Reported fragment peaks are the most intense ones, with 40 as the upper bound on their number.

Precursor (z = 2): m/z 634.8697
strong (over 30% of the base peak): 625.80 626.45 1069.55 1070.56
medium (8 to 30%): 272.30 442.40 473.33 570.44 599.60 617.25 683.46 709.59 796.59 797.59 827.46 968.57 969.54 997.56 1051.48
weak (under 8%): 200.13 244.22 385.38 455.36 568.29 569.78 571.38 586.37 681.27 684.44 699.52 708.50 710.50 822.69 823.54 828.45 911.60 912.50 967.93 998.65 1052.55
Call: AKTGDIIQGLPR - 99%
Formula: C55H97N17O17; Precursor error: +0.0 ppm; Backbone bonds with an ion: 10 of 11; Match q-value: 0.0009; Precursor neutral mass: 1267.725 Da
Annotated peaks: 200.13 is b2; 272.30 is y2; 385.38 is y3; 442.40 is y4; 455.36 is b5-H2O; 473.33 is b5; 568.29 is b6-H2O; 570.44 is y5; 571.38 is y5 13C; 586.37 is b6; 599.60 is y11++; 625.80 is p-H2O++; 681.27 is b7-H2O; 683.46 is y6; 684.44 is y6 13C; 699.52 is b7; 796.59 is y7; 797.59 is y7 13C; 827.46 is b8; 828.45 is b8 13C; 911.60 is y8; 912.50 is y8 13C; 968.57 is y9; 969.54 is y9 13C; 997.56 is b10; 998.65 is b10 13C; 1069.55 is y10; 1070.56 is y10 13C

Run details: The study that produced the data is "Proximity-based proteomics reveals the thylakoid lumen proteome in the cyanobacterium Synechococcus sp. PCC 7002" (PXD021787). Species in the dataset: Synechococcus sp. and Picosynechococcus sp. PCC 7002. Sample details: strain: PCC 7002; material: cells; medium: A+ medium, 37 °C, continuous light; treatment: biotin-phenol 2.5 mM 30 min then H2O2 10 mM 1 min (APEX2 labelling); extract: streptavidin enrichment of biotinylated proteins, on-bead trypsin digest. The sample was digested using trypsin. Data acquired on Q Exactive HF-X. Fragment m/z values are accurate only to about 0.5.